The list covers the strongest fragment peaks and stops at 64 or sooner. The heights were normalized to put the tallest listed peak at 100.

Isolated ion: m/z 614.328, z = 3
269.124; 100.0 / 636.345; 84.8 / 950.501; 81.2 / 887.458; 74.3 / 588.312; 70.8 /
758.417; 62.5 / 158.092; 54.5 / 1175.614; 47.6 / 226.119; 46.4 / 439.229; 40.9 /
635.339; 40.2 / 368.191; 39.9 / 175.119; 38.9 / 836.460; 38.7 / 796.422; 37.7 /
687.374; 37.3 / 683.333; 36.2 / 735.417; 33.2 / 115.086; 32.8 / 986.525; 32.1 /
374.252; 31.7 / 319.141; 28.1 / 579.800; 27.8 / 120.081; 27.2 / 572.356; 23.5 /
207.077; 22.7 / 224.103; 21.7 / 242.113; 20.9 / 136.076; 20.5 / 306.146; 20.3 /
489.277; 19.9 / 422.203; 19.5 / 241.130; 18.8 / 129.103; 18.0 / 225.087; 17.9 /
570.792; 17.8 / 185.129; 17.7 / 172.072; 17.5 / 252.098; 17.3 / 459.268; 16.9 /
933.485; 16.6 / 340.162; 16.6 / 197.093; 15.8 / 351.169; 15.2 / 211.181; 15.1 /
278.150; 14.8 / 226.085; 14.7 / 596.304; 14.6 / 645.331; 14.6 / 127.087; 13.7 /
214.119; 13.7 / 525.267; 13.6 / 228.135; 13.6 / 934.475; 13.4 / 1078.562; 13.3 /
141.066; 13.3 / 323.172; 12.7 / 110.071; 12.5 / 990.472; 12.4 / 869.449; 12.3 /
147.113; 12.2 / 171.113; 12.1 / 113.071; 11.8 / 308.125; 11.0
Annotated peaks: 113.071 = a1 | 120.081 = imm. F | 141.066 = b1 | 158.092 = y1-17 | 171.113 = internal VA | 175.119 = y1 | 185.129 = internal AL | 226.119 = internal PQ | 228.135 = internal QV | 241.130 = a2 | 252.098 = b2-17 | 269.124 = b2 | 340.162 = internal NPQ | 351.169 = b3-17 | 368.191 = b3 | 374.252 = y3 | 422.203 = b4-17 | 439.229 = b4 | 489.277 = y4 | 579.800 = y10-17^2 | 588.312 = y10^2 | 636.345 = y5 | 645.331 = y11^2 | 735.417 = y6 | 836.460 = y7 | 933.485 = y8-17 | 950.501 = y8 | 1078.562 = y9 | 1175.614 = y10
Top hit: [Delta:H(2)C(2)]-NQVALNPQNTVFDAKR (fairly high, 85%); else anything else (very low, 15%)
Modified residues: an acetaldehyde adduct on the N-terminus
Monoisotopic mass: 1839.9591 Da
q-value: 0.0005
Neutral mass: 1839.962 Da
Residues whose order the peaks leave open: A14-K15

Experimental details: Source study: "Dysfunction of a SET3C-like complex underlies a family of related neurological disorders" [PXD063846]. Sample source (organism): Mus musculus. Recorded for this sample: strain: Flp-In T-REx 293; material: cells; genotype: TBLR1 knockout; treatment: bait: wild-type TBLR1-mCherry. The protease used was trypsin. Fragmentation mode: HCD.